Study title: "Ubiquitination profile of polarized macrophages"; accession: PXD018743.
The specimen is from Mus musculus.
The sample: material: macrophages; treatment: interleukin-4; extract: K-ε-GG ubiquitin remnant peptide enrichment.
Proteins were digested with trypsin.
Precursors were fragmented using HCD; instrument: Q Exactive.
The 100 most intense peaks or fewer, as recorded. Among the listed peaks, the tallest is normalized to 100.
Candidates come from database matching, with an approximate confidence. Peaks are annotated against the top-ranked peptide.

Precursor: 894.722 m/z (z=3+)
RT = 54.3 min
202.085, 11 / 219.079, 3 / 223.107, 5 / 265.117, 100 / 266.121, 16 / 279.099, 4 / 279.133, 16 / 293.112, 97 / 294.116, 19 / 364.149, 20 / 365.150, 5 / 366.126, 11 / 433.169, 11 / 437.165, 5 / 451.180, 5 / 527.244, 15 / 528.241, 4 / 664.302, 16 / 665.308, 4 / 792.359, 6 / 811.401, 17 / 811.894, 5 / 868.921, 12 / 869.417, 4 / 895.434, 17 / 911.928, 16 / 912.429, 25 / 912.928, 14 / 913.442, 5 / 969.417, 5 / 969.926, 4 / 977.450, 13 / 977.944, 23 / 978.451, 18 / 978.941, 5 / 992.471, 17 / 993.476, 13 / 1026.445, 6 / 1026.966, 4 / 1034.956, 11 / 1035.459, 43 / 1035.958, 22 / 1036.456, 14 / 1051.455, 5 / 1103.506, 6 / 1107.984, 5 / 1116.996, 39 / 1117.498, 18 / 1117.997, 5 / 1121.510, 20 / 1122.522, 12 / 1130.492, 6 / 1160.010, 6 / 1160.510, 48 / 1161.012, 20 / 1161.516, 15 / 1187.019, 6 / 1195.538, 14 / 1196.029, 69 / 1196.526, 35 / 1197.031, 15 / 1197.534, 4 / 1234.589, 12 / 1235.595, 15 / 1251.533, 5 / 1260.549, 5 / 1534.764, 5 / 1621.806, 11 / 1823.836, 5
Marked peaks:
ion	m/z
y4	527.244
y5 +H	664.302
y6 +Q	792.359
y8 +SL	992.471
y9 +E	1121.510
y10 +L	1234.589
y15^2	911.928
y16^2 +M	977.450
y17^2 +D	1034.956
y19^2 +SY	1160.010
y20^2 +A	1195.538
b2 +YE	293.112
b3 +A	364.149
b4 +S	451.180
y9-H2O	1103.506
y17-NH3^2	1026.445
y18-NH3^2	1107.984
y20-NH3^2	1187.019
y21-NH3^2	1251.533
b4-H2O	433.169
a2	265.117
internal MS	219.079
internal YD	279.099
internal SYD	366.126
internal ASYD	437.165
a2 M+1	266.121
b2 M+1	294.116
b3 M+1	365.150
y5 M+1	665.308
y15^2 M+1	912.429
y15^2 M+2	912.928
y16^2 M+1	977.944
y16^2 M+2	978.451
y8 M+1	993.476
y9 M+1	1122.522
y10 M+1	1235.595
Hits:
- YEASYDMSDSGK[GG]LESLQHHEEL (99%)
Modifications: a diglycine remnant of ubiquitin on K12
Molecular formula: C113H168N30O44S
Calculated monoisotopic mass: 2681.1551 Da
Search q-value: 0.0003
Protein: ATP-dependent 6-phosphofructokinase, platelet type (Pfkp, Q9WUA3)